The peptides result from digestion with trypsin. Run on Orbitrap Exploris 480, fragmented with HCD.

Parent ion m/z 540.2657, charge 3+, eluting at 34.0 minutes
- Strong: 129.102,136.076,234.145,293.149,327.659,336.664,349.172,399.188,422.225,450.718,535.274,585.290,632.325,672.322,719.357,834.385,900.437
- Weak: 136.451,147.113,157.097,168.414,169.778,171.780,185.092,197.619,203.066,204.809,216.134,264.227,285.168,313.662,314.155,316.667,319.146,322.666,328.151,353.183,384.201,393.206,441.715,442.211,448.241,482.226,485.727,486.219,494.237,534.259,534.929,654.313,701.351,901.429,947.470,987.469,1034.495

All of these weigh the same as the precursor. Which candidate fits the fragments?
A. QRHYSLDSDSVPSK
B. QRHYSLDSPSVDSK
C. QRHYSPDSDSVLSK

QRHYSLDSPSVDSK (B). The b and y ions that match come to 19 for A, 22 for B and 11 for C.

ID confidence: very strong
Labelled peaks:
  136.076 imm. Y
  336.664 b5++
  234.145 y2
  422.225 b3
  632.325 y6
  327.659 b5-H2O++
  450.718 b7++
  719.357 y7
  834.385 y8
  672.322 b5
  399.188 internal PSVD
  900.437 b7
  349.172 y3
  129.102 y1-H2O
  535.274 y5
  585.290 b4
  293.149 b4++
  494.237 b8++
  441.715 b7-H2O++
  947.470 y9
  393.206 b6++
  157.097 internal SP-CO
  285.168 b2
  442.211 b7-NH3++
  316.667 y6++
  486.219 internal PSVDS
  147.113 y1
  185.092 internal SP
  384.201 b6-H2O++
  1034.495 y10
  485.727 b8-NH3++
  534.259 precursor-H2O+++
  203.066 internal DS
  448.241 y4
  654.313 b5-H2O
  328.151 b5-NH3++
  987.469 b8
  216.134 y2-H2O
  701.351 y7-H2O